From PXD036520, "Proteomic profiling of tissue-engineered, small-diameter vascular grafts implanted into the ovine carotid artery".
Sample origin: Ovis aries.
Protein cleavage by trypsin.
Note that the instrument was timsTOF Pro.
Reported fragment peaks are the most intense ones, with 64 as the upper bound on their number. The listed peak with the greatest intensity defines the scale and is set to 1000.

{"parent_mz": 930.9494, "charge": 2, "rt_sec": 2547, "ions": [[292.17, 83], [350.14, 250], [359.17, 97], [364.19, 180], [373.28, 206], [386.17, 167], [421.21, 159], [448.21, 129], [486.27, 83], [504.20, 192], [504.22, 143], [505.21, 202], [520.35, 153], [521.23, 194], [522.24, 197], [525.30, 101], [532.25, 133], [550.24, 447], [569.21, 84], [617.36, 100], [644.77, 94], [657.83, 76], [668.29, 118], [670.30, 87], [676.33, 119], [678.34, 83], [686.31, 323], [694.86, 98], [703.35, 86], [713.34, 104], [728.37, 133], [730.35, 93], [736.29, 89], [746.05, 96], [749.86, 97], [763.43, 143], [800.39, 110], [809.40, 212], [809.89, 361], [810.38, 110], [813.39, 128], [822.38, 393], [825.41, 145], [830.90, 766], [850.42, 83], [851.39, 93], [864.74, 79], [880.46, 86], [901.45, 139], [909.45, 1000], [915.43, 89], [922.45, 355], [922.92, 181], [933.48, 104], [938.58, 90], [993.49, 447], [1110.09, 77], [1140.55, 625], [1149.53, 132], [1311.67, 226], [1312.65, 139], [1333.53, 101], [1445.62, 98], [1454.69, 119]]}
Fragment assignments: 350.14 [internal YGE], 364.19 [b3], 373.28 [y3], 421.21 [b4], 520.35 [y4], 521.23 [internal YGEK(+43.01)], 532.25 [b5-H2O], 550.24 [b5], 617.36 [y5-NH3], 703.35 [b6-H2O], 763.43 [y6], 822.38 [y13-NH3^2], 830.90 [y13^2], 850.42 [b7-H2O], 851.39 [b7-NH3], 922.45 [prec-NH3^2], 993.49 [y8], 1140.55 [y9], 1311.67 [y10]
What it could be:
#1 SIYGEK(+43.01)FDDENFILK, 90%
PTMs: carbamylation on K6; Calculated monoisotopic mass: 1859.8941 Da; Error: -5.3 ppm; Intensity explained: 43%; Cleavages seen: 9 of 14; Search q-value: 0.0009